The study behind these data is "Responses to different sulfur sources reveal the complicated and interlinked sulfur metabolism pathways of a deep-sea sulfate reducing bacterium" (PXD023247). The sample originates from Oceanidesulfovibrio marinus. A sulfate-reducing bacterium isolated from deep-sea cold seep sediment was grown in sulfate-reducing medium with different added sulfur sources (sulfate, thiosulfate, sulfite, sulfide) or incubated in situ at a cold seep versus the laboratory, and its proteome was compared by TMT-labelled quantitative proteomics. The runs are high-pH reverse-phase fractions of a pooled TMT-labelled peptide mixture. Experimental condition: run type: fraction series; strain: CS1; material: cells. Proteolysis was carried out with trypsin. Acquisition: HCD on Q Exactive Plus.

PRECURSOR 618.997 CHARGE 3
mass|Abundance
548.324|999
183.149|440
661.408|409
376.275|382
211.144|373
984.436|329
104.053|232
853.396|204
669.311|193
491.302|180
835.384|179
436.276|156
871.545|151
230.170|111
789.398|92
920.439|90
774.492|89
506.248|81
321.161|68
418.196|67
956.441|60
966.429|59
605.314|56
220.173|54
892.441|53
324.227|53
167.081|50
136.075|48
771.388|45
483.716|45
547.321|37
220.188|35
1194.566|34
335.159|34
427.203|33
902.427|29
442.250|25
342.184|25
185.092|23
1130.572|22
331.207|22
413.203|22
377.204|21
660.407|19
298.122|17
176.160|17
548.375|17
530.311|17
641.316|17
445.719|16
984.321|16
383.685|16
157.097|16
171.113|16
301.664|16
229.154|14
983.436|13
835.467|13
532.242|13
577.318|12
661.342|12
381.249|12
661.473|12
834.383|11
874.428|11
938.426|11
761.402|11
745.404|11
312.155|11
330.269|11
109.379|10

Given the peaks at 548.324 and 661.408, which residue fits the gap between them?
Difference 113.084, in line with leucine or isoleucine (L/I) (residue mass 113.084).

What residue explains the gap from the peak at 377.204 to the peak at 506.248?
The interval measures 129.044 and matches glutamate (E), residue mass 129.043.

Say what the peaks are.
ion	m/z
y1	376.275
y2	491.302
y3	548.324
y4	661.408
y4++	331.207
y5	774.492
y6	871.545
y6++	436.276
b1	377.204
b2	506.248
b3	669.311
b5	853.396
b6	984.436
b8	1194.566
y3-H2O	530.311
b2-CH4SO	442.250
b3-CH4SO	605.314
b5-CH4SO	789.398
b5-H2O	835.384
b6-CH4SO	920.439
b6-H2O	966.429
b8-CH4SO	1130.572
a3	641.316
a6	956.441
internal-PS-CO	157.097
internal-PS-H2O	167.081
internal-LG	171.113
internal-PL-CO	183.149
internal-PS	185.092
internal-PL	211.144
internal-PLL	324.227
internal-MPL	342.184
internal-PLLG	381.249
imm M	104.053
imm Y	136.075
whole tag	230.170

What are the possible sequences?
[TMT6plex]-M[Oxidation]EYPSMPLLGDK[TMT6plex]
Reliability: firm

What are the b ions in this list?
b1, b2, b3, b5, b6 and b8.

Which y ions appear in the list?
y1, y2, y3, y4, y5 and y6.

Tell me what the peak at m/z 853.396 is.
m/z: 853.396 | Ion: b5 | Description: the first 5 residues (MEYPS), charge 1+

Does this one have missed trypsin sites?
None present.